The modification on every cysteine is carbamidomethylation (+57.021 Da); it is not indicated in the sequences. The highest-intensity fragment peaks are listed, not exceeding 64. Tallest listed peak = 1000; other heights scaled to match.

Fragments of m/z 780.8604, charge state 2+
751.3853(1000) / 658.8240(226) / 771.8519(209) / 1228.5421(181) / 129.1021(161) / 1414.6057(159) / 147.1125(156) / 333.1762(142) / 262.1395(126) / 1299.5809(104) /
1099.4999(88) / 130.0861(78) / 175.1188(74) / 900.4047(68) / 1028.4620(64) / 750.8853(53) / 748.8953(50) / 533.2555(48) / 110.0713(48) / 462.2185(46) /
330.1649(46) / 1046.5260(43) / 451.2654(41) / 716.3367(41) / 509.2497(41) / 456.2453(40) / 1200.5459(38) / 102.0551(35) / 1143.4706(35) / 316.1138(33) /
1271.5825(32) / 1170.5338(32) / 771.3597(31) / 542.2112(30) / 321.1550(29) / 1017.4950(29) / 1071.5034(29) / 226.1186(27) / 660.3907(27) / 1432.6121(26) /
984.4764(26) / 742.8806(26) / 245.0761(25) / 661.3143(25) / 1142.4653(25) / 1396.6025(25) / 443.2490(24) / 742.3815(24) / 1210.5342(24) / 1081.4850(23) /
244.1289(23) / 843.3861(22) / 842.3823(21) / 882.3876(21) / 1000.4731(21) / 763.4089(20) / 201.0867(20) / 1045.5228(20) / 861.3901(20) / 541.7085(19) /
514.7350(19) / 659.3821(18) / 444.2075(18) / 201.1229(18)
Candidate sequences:
* EN(deam)AIDRAEQAEADK (confidence 0.50)
* EN(deam)ALDRAEQAEADK (confidence 0.50)
Leucine and isoleucine cannot be told apart here.
Peak identities under the best match: 102.0551 a1 | 129.1021 y1-H2O | 130.0861 y1-NH3 | 147.1125 y1 | 201.0867 int AE | 244.1289 y2-H2O | 245.0761 b2 | 262.1395 y2 | 316.1138 b3 | 333.1762 y3 | 444.2075 y4-H2O | 462.2185 y4 | 509.2497 y9(2+) | 514.7350 b9(2+) | 533.2555 y5 | 658.8240 y12(2+) | 661.3143 y6 | 716.3367 y13(2+) | 771.3597 b7 | 771.8519 precursor-H2O(2+) | 843.3861 y8-H2O | 861.3901 y8 | 882.3876 b8-H2O | 900.4047 b8 | 1000.4731 y9-NH3 | 1017.4950 y9 | 1028.4620 b9 | 1071.5034 a10 | 1081.4850 b10-H2O | 1099.4999 b10 | 1200.5459 a11 | 1210.5342 b11-H2O | 1228.5421 b11 | 1271.5825 a12 | 1299.5809 b12 | 1396.6025 b13-H2O | 1414.6057 b13

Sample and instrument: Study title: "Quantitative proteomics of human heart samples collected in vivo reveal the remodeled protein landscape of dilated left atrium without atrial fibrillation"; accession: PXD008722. Source organism: Homo sapiens. Conditions of this sample: material: right atrium biopsy; clinical group: mitral valve regurgitation; fraction: 4. Digestion of the proteins employed trypsin. Fragmentation: HCD; instrument: Q Exactive.